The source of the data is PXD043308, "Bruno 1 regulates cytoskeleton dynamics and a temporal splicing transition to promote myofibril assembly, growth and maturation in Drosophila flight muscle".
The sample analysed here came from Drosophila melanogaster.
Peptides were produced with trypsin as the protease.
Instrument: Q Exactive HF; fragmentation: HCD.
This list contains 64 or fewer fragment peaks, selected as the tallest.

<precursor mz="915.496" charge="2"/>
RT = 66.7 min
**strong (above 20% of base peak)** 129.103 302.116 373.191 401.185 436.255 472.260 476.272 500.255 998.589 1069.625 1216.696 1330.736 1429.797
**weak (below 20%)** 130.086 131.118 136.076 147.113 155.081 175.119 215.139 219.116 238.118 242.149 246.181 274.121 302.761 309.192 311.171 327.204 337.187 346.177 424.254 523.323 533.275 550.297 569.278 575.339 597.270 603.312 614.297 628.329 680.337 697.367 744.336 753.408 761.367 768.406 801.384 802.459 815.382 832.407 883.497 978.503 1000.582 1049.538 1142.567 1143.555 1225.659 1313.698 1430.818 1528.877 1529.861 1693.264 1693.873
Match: PGM[Oxidation]VVNFAPVNLVTEVK, probability 0.98
Modified residues: oxidation on M3
Molecular formula: C83H136N20O24S
Calculated mass: 1828.9757 Da
Explained intensity: 82%
Bond coverage: 12 of 16
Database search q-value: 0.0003
Species: Drosophila melanogaster
Precursor neutral mass: 1828.977 Da
Order not shown by the fragments: P1-G2, P9-N11, T14-E15
Annotated peaks: 129.103 [y1-H2O+] | 130.086 [y1-NH3+] | 147.113 [y1+] | 155.081 [b2+] | 238.118 [b3-CH4SO+] | 246.181 [y2+] | 274.121 [a3+] | 302.116 [b3+] | 311.171 [PVN internal] | 327.204 [VNL internal] | 337.187 [b4-CH4SO+] | 346.177 [M[Oxidation]VV internal] | 373.191 [a4+] | 401.185 [b4+] | 424.254 [PVNL internal] | 436.255 [b5-CH4SO+] | 472.260 [a5+] | 476.272 [y4+] | 500.255 [b5+] | 523.323 [PVNLV internal] | 550.297 [b6-CH4SO+] | 575.339 [y5+] | 597.270 [b6-NH3+] | 614.297 [b6+] | 697.367 [b7-CH4SO+] | 744.336 [b7-NH3+] | 761.367 [b7+] | 768.406 [b8-CH4SO+] | 815.382 [b8-NH3+] | 832.407 [b8+] | 883.497 [p-CH4SO++] | 998.589 [y9+] | 1069.625 [y10+] | 1142.567 [b11+] | 1216.696 [y11+] | 1330.736 [y12+] | 1429.797 [y13+] | 1528.877 [y14+]